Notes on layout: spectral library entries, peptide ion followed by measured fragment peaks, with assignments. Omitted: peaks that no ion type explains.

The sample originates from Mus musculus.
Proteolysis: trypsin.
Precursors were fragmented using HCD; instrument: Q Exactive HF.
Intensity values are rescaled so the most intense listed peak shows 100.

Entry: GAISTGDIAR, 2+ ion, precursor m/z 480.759
(129.07,28) b2
(158.09,14) y1-NH3
(175.12,81) y1
(359.24,39) y3
(474.27,15) y4
(531.29,37) y5
(632.34,34) y6
(719.37,100) y7
ID confidence: secure, 99%